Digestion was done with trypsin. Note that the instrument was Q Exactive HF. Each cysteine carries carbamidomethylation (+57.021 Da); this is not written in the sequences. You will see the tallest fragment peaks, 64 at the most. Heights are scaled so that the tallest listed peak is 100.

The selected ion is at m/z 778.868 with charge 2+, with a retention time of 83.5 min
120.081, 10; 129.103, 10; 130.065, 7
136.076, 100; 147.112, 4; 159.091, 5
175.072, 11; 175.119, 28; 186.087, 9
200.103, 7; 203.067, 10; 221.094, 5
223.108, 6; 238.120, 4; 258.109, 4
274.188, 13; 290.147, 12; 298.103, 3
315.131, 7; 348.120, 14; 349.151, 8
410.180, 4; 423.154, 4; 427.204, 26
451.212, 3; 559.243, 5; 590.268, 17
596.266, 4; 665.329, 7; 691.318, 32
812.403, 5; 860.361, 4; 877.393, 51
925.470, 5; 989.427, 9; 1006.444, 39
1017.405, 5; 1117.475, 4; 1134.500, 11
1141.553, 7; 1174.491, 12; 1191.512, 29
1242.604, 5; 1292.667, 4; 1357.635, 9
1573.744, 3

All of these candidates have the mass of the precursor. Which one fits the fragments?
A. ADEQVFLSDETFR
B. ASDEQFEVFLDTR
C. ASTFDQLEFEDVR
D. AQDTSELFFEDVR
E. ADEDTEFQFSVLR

Choice D, AQDTSELFFEDVR.

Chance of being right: 0.99
Explained peaks: 120.081 imm F, 175.119 y_1, 200.103 b_2, 274.188 y_2, 298.103 b_3-NH3, 315.131 b_3, 665.329 y_5, 812.403 y_6, 925.470 y_7, 1141.553 y_9, 1242.604 y_10, 1357.635 y_11